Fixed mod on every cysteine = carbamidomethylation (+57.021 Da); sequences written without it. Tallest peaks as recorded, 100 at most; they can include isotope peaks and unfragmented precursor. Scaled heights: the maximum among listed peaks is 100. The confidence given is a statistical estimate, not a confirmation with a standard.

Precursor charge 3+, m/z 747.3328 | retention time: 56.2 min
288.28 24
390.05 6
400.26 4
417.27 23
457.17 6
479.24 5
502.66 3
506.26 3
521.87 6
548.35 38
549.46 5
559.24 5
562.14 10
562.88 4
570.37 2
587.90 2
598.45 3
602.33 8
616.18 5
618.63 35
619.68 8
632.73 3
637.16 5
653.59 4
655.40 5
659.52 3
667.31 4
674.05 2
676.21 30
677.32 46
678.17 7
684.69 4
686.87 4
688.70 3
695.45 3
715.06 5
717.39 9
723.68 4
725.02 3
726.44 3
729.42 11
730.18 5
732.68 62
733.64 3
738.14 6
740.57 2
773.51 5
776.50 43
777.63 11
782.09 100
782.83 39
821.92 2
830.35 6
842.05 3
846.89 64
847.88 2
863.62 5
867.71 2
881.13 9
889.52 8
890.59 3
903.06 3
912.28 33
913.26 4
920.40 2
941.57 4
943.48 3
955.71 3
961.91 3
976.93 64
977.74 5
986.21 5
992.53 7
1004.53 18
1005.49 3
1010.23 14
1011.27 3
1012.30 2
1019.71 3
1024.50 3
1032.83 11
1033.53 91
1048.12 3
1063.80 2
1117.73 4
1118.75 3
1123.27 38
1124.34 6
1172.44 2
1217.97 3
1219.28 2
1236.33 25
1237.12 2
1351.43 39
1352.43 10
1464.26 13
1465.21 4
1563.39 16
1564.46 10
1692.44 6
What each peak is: 288.28 y2 +IR | 417.27 y3 +E | 548.35 y4 +M | 677.32 y5 +E | 776.50 y6 +V | 889.52 y7 +L | 1004.53 y8 +D | 1117.73 y9 +L | 559.24 y9++ | 637.16 b5 | 881.13 b7 +DE | 1010.23 b8 +E | 1123.27 b9 +L | 562.14 b9++ | 1236.33 b10 +L | 618.63 b10++ | 1351.43 b11 +D | 676.21 b11++ | 1464.26 b12 +L | 732.68 b12++ | 1563.39 b13 +V | 782.09 b13++ | 846.89 b14++ +E | 912.28 b15++ +M | 976.93 b16++ +E | 1033.53 b17++ +I | 549.46 y4 M+1 | 678.17 y5 M+1 | 777.63 y6 M+1 | 890.59 y7 M+1 | 1005.49 y8 M+1 | 1011.27 b8 M+1 | 1118.75 y9 M+1 | 1124.34 b9 M+1 | 1352.43 b11 M+1 | 1465.21 b12 M+1 | 1564.46 b13 M+1
Candidate: CDM(+15.99)VDDEELLDLVEMEIR
Confidence: 99%
Elemental formula: C91H150N22O37S3 | Explained intensity: 76% | Bonds covered: 12 of 17 | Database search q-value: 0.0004 | Species: Anaerotignum neopropionicum | Measured neutral mass: 2238.977 Da

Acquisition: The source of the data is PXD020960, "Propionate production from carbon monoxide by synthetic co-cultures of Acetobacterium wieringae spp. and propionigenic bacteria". Species listed for the study: Acetobacterium wieringae and Anaerotignum neopropionicum DSM 3847. Cell pellets lysed in SDS buffer with sonication; 60 µg protein run shortly on SDS-PAGE, lane cut into four slices, reduced, alkylated, in-gel trypsin digested, C18 cleanup; nanoLC C18 reversed phase, LTQ-Orbitrap XL positive mode, data-dependent CID MS/MS, label-free quantitation. Experimental condition: strain: Acetobacterium wieringae strain JM + Anaerotignum neopropionicum DSM 3847; material: cell pellet; treatment: carbon monoxide with 20 mM acetate; medium: basal medium with 1 mM formate, 0.1 g/L yeast extract, 20 mM acetate, CO/N2/CO2 (50:30:20) headspace; time: day 15; extract: SDS lysate, in-gel trypsin digest; fraction: gel slice 2. The digesting enzyme was trypsin. Method used for fragmentation: CID. Low-resolution MS/MS; allow 0.5 m/z on fragment masses.